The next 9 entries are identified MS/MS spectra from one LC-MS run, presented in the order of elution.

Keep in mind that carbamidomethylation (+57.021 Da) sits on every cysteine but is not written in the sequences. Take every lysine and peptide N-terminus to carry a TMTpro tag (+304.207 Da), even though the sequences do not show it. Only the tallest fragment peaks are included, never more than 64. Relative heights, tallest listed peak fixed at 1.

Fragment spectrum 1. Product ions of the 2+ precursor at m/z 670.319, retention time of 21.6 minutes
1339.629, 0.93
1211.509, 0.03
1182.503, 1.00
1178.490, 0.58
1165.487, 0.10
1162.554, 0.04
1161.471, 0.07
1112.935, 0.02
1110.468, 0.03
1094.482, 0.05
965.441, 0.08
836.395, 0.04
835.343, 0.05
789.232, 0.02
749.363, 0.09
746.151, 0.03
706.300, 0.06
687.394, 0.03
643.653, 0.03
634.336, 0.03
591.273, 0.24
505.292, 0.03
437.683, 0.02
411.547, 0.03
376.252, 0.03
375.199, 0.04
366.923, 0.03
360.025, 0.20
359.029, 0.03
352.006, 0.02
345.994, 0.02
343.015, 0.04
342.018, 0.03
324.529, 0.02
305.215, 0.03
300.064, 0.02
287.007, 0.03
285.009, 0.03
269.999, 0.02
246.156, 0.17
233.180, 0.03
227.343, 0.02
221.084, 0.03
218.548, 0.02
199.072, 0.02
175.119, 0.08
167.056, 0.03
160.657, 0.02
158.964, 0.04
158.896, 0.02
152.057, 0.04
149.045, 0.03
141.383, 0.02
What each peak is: 175.12 y1 +R | 246.16 y2 +A | 375.20 y3 +E | 591.27 y5 +SE | 706.30 y6 +D | 835.34 y7 +E | 376.25 b1 +A | 505.29 b2 +E | 634.34 b3 +E | 749.36 b4 +D | 836.40 b5 +S | 965.44 b6 +E | 1094.48 b7 +E | 1339.63 prec | 305.22 whole tag
Assignment: AEEDSEEAR
Match confidence: 99%
Next best: n/a
Intensity explained: 41%
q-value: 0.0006
Protein's organism: Rattus norvegicus
Precursor neutral mass: 1338.623 Da

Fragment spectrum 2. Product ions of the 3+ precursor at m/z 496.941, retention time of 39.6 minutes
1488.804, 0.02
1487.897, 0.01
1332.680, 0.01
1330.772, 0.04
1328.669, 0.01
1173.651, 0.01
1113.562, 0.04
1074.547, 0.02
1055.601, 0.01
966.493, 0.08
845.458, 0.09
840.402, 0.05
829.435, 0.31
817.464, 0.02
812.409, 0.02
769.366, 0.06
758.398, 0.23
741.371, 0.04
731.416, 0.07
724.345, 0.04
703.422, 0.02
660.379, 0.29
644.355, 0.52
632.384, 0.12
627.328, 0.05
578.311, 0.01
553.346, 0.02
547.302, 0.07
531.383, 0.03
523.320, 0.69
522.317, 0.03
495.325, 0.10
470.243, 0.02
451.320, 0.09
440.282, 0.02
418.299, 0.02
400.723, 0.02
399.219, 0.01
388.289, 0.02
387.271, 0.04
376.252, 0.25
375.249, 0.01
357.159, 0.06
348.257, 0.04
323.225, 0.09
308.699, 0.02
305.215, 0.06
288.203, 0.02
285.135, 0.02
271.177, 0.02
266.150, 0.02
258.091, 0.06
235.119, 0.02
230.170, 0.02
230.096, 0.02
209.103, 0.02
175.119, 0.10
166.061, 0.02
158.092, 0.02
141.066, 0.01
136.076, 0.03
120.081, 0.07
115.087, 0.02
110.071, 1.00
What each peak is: 175.12 y1 +R | 288.20 y2 +L | 387.27 y3 +V | 547.30 y4 +C | 644.36 y5 +P | 758.40 y6 +N | 829.44 y7 +A | 966.49 y8 +H | 1113.56 y9 +F | 376.25 b1 +A | 523.32 b2 +F | 660.38 b3 +H | 731.42 b4 +A | 845.46 b5 +N | 158.09 y1-NH3 | 271.18 y2-NH3 | 627.33 y5-NH3 | 741.37 y6-NH3 | 812.41 y7-NH3 | 348.26 a1 | 495.33 a2 | 632.38 a3 | 703.42 a4 | 817.46 a5 | 1488.80 prec | 209.10 HA internal | 230.10 PC-CO internal | 258.09 PC internal | 285.14 FH internal | 357.16 PCV internal | 470.24 PCVL internal | 110.07 imm(H) | 120.08 imm(F) | 305.22 whole tag
Assignment: AFHANPCVLR
Match confidence: 99%
Next best: n/a
Intensity explained: 86%
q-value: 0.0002
Precursor neutral mass: 1487.801 Da

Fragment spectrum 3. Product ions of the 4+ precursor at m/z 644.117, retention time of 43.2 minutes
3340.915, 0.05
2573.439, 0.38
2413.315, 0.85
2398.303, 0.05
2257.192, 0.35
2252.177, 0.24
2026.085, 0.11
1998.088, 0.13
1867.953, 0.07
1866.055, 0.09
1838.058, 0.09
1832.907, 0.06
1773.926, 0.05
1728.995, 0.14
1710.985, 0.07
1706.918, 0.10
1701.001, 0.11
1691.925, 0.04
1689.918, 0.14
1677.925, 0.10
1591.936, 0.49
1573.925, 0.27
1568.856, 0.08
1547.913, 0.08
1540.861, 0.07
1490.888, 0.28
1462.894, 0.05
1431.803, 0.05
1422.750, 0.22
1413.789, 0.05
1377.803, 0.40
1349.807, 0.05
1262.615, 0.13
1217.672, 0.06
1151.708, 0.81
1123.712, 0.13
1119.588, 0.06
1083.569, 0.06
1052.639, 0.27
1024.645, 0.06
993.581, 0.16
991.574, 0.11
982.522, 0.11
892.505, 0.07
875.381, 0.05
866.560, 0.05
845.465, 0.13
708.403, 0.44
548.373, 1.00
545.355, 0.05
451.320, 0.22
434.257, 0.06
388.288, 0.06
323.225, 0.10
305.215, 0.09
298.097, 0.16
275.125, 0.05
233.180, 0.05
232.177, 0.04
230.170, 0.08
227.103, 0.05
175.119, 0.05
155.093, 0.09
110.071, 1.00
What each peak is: 451.32 y1 +K | 548.37 y2 +P | 708.40 y3 +C | 845.47 y4 +H | 982.52 y5 +H | 1083.57 y6 +T | 1422.75 y9 +PEI | 434.26 b1 +E | 866.56 b2 +K | 1052.64 b3 +W | 1151.71 b4 +V | 1377.80 b6 +PE | 1490.89 b7 +I | 1591.94 b8 +T | 1729.00 b9 +H | 1866.06 b10 +H | 2026.09 b11 +C | 1573.93 b8-H2O | 1710.99 b9-H2O | 1024.65 a3 | 1123.71 a4 | 1349.81 a6 | 1462.89 a7 | 1701.00 a9 | 1838.06 a10 | 1998.09 a11 | 2573.44 prec | 227.10 PE internal | 275.13 HH internal | 298.10 HC internal | 110.07 imm(H) | 305.22 whole tag
Assignment: EKWVPEITHHCPK
Match confidence: 99%
Next best: n/a
Intensity explained: 68%
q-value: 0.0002
Protein's organism: Rattus norvegicus
Precursor neutral mass: 2572.439 Da

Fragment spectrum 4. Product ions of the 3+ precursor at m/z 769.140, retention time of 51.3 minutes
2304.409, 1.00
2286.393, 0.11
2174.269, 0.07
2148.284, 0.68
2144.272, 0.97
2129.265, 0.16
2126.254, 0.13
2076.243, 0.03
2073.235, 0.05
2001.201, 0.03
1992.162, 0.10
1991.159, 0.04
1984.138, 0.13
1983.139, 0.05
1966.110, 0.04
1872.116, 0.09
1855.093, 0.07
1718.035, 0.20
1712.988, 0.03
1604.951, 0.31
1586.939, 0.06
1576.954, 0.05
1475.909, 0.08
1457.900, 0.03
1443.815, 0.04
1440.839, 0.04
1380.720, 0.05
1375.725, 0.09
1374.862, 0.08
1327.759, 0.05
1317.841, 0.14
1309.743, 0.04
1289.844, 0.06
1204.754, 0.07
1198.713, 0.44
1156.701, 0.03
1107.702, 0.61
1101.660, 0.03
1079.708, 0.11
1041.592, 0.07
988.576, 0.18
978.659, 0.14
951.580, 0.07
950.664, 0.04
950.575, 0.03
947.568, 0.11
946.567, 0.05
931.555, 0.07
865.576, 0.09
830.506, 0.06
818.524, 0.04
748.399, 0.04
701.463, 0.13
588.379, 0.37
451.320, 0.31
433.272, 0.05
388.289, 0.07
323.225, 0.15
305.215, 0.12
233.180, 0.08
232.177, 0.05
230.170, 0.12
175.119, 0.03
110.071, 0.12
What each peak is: 451.32 y1 +K | 588.38 y2 +H | 701.46 y3 +L | 830.51 y4 +E | 931.56 y5 +T | 988.58 y6 +G | 1101.66 y7 +L | 1198.71 y8 +P | 1327.76 y9 +E | 1440.84 y10 +L | 433.27 b1 +Q | 865.58 b2 +K | 978.66 b3 +L | 1107.70 b4 +E | 1204.75 b5 +P | 1317.84 b6 +L | 1374.86 b7 +G | 1475.91 b8 +T | 1604.95 b9 +E | 1718.04 b10 +L | 1855.09 b11 +H | 1309.74 y9-H2O | 1457.90 b8-H2O | 1586.94 b9-H2O | 950.66 a3 | 1079.71 a4 | 1289.84 a6 | 1576.95 a9 | 110.07 imm(H) | 305.22 whole tag
Assignment: QKLEPLGTELHK
Match confidence: 99%
Next best: n/a
Intensity explained: 46%
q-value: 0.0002
Protein's organism: Rattus norvegicus
Precursor neutral mass: 2304.398 Da

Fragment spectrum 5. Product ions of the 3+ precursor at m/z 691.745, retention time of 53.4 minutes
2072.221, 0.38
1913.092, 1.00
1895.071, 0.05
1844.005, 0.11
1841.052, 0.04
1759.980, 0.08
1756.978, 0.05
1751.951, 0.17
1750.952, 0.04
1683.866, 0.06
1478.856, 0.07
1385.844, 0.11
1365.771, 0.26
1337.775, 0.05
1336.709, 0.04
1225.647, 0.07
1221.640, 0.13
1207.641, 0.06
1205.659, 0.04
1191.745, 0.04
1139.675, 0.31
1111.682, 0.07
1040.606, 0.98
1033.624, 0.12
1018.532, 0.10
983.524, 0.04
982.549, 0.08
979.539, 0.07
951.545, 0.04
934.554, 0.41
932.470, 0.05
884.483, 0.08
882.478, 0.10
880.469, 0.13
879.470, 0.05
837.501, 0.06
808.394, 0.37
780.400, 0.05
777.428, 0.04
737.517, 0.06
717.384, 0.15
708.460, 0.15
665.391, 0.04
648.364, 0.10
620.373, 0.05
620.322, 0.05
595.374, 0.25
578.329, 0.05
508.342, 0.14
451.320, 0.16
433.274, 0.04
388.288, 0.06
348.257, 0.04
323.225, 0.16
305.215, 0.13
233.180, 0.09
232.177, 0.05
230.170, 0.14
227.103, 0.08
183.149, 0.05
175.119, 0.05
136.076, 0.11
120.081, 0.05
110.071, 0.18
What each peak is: 451.32 y1 +K | 508.34 y2 +G | 595.37 y3 +S | 708.46 y4 +I | 837.50 y5 +E | 934.55 y6 +P | 1033.62 y7 +V | 1336.71 y10 +MGD | 737.52 b1 +K | 1040.61 b4 +MGD | 1139.68 b5 +V | 1365.77 b7 +PE | 1478.86 b8 +I | 1111.68 a5 | 1337.78 a7 | 305.22 whole tag
Assignment: KMGDVPEISGK
Match confidence: 99%
Next best: n/a
Intensity explained: 39%
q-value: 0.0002
Protein's organism: Rattus norvegicus
Precursor neutral mass: 2072.213 Da

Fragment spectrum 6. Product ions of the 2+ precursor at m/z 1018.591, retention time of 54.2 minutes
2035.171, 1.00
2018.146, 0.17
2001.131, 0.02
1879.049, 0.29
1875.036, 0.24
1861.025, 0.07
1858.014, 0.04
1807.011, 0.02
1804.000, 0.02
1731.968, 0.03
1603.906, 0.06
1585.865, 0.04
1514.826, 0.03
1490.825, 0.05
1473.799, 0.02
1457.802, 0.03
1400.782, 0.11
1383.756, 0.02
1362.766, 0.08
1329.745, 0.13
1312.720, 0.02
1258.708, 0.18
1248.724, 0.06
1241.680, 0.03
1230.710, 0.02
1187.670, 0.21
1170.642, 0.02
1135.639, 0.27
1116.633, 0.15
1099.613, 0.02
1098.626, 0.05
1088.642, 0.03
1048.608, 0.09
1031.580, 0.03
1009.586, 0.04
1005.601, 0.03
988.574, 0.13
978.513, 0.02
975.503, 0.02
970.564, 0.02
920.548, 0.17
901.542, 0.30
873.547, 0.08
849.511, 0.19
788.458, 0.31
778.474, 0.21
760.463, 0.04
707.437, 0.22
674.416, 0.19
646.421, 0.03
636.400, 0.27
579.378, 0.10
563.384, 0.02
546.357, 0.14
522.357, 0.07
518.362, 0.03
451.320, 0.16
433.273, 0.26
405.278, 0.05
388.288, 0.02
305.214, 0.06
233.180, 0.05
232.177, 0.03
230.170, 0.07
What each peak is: 451.32 y1 +K | 522.36 y2 +A | 579.38 y3 +G | 636.40 y4 +G | 707.44 y5 +A | 778.47 y6 +A | 849.51 y7 +A | 920.55 y8 +A | 1048.61 y9 +Q | 1135.64 y10 +S | 1248.72 y11 +I | 1362.77 y12 +N | 1490.83 y13 +Q | 1603.91 y14 +L | 433.27 b1 +Q | 546.36 b2 +L | 674.42 b3 +Q | 788.46 b4 +N | 901.54 b5 +I | 988.57 b6 +S | 1116.63 b7 +Q | 1187.67 b8 +A | 1258.71 b9 +A | 1329.75 b10 +A | 1400.78 b11 +A | 1457.80 b12 +G | 1514.83 b13 +G | 1585.87 b14 +A | 1031.58 y9-NH3 | 1230.71 y11-H2O | 1473.80 y13-NH3 | 970.56 b6-H2O | 1098.63 b7-H2O | 1099.61 b7-NH3 | 1170.64 b8-NH3 | 1241.68 b9-NH3 | 1312.72 b10-NH3 | 1383.76 b11-NH3 | 405.28 a1 | 518.36 a2 | 646.42 a3 | 760.46 a4 | 873.55 a5 | 1088.64 a7 | 1009.59 prec-H2O++ | 305.21 whole tag
Assignment: QLQNISQAAAAGGAK
Match confidence: 99%
Next best: n/a
Intensity explained: 69%
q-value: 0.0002
Protein's organism: Rattus norvegicus
Precursor neutral mass: 2035.167 Da

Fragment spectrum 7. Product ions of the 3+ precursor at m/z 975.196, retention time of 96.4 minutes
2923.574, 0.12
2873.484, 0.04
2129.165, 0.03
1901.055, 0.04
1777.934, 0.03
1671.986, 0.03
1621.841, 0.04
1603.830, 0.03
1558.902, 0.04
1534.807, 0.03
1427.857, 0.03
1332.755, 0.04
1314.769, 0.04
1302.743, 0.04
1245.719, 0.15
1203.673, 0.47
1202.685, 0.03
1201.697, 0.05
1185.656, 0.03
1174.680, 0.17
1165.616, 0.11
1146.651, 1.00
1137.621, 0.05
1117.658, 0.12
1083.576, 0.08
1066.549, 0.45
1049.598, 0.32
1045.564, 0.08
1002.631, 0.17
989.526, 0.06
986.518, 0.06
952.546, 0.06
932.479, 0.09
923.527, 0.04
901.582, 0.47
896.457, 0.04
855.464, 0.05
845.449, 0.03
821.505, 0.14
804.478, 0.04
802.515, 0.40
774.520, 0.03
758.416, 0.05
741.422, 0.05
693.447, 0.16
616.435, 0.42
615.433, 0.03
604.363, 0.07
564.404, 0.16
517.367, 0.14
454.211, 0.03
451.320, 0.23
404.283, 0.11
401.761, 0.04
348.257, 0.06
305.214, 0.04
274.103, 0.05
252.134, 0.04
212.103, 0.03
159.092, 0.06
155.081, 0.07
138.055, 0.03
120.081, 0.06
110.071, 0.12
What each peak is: 451.32 y1 +K | 564.40 y2 +L | 693.45 y3 +E | 821.51 y4 +Q | 952.55 y5 +M | 1049.60 y6 +P | 1146.65 y7 +P | 1203.67 y8 +G | 1302.74 y9 +V | 404.28 b1 +V | 517.37 b2 +L | 616.44 b3 +V | 802.52 b4 +W | 901.58 b5 +V | 1002.63 b6 +T | 1117.66 b7 +D | 1174.68 b8 +G | 1245.72 b9 +A | 1332.76 b10 +S | 1534.81 b12 +SD | 1621.84 b13 +S | 1777.93 b15 +VG | 804.48 y4-NH3 | 1185.66 y8-H2O | 1603.83 b13-H2O | 774.52 a4 | 2923.57 prec | 155.08 GP internal | 252.13 GPP internal | 274.10 TDG internal | 454.21 PPMQ internal | 159.09 imm(W) | 305.21 whole tag
Assignment: VLVWVTDGASSDSVGPPMQELK
Match confidence: 99%
Next best: n/a
Intensity explained: 73%
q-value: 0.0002
Protein's organism: Rattus norvegicus
Precursor neutral mass: 2922.566 Da

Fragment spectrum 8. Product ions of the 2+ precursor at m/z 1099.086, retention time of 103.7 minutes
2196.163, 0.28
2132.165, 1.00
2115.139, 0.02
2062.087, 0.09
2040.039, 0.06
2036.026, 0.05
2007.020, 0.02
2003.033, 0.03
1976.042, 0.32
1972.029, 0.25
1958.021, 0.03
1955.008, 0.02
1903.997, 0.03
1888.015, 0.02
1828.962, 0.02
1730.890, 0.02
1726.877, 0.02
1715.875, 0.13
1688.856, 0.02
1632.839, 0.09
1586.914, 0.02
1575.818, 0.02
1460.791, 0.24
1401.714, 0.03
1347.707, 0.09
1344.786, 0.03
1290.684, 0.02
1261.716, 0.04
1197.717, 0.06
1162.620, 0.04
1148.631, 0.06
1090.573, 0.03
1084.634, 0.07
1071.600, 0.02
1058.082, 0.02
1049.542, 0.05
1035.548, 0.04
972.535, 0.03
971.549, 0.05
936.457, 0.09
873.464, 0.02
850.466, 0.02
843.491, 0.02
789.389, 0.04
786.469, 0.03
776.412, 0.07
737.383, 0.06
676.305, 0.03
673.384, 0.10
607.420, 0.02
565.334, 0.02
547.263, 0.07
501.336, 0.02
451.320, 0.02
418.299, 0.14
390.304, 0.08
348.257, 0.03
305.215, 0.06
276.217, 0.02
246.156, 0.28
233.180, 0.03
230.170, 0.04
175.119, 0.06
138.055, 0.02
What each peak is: 175.12 y1 +R | 246.16 y2 +A | 547.26 y4 +WD | 676.31 y5 +E | 789.39 y6 +L | 936.46 y7 +F | 1049.54 y8 +I | 1162.62 y9 +L | 1290.68 y10 +Q | 1347.71 y11 +G | 1460.79 y12 +L | 1575.82 y13 +D | 1632.84 y14 +G | 418.30 b1 +L | 565.33 b2 +M[+15.9949] | 737.38 b4 +GD | 850.47 b5 +L | 1035.55 b7 +GQ | 1148.63 b8 +L | 1261.72 b9 +I | 1715.88 y15-CH4SO | 501.34 b2-CH4SO | 673.38 b4-CH4SO | 786.47 b5-CH4SO | 843.49 b6-CH4SO | 971.55 b7-CH4SO | 1084.63 b8-CH4SO | 1197.72 b9-CH4SO | 1344.79 b10-CH4SO | 1586.91 b12-CH4SO | 1888.02 b14-CH4SO | 390.30 a1 | 1090.57 prec-NH3++ | 305.22 whole tag
Assignment: LM[+15.9949]GDLGQLIFLEWDAR
Match confidence: 99%
Next best: n/a
Intensity explained: 46%
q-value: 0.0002
Protein's organism: Rattus norvegicus
Precursor neutral mass: 2196.157 Da

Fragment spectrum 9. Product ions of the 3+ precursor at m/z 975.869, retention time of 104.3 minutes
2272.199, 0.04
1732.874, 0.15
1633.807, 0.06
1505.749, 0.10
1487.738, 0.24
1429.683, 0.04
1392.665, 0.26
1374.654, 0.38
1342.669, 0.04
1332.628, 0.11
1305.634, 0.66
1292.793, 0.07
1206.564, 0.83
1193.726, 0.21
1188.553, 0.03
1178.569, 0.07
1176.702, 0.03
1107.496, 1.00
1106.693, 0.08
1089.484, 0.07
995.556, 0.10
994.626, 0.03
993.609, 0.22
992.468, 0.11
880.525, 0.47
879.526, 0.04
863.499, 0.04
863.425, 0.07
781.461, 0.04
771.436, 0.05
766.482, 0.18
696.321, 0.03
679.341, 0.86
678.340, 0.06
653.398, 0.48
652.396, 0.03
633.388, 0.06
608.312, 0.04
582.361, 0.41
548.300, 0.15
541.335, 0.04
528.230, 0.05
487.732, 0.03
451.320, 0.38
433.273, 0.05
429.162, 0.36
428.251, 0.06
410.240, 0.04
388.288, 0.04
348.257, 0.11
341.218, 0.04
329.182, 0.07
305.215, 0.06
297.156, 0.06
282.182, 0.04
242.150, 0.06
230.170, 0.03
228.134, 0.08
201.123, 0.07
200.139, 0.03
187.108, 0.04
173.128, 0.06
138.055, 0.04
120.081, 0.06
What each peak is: 451.32 y1 +K | 582.36 y2 +M | 653.40 y3 +A | 766.48 y4 +L | 880.53 y5 +N | 993.61 y6 +I | 1106.69 y7 +L | 1193.73 y8 +S | 1292.79 y9 +V | 433.27 b1 +Q | 548.30 b2 +D | 679.34 b3 +M | 863.43 b5 +PS | 992.47 b6 +E | 1107.50 b7 +D | 1206.56 b8 +V | 1305.63 b9 +V | 1392.67 b10 +S | 1505.75 b11 +L | 1633.81 b12 +Q | 1732.87 b13 +V | 863.50 y5-NH3 | 1176.70 y8-NH3 | 1089.48 b7-H2O | 1188.55 b8-H2O | 1374.65 b10-H2O | 1487.74 b11-H2O | 1178.57 a8 | 173.13 SL-CO internal | 187.11 VS internal | 200.14 QV-CO internal | 201.12 SL internal | 228.13 QV internal | 242.15 LQ internal | 329.18 SLQ internal | 341.22 LQV internal | 428.25 VSLQ internal | 429.16 PSED internal | 528.23 PSEDV internal | 305.22 whole tag
Assignment: QDMPSEDVVSLQVSLINLAMK
Match confidence: 99%
Next best: n/a
Intensity explained: 88%
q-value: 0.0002
Protein's organism: Rattus norvegicus
Precursor neutral mass: 2924.585 Da

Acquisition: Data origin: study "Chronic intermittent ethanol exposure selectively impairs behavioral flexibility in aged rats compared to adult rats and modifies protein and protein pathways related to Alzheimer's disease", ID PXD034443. Sample: Rattus norvegicus. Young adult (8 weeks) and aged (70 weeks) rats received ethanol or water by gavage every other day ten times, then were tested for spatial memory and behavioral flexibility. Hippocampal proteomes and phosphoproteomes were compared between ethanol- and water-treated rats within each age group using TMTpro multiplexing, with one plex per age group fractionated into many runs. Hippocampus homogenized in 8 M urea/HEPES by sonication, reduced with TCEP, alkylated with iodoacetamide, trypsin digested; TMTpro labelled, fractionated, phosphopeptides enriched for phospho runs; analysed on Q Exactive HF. Sample conditions: material: hippocampus; time: aged (70 weeks old at start); tmt mix: ethanol gavage and water gavage rats; fraction: 9. Peptides were produced with trypsin as the protease. The experiment used Q Exactive HF as its mass spectrometer.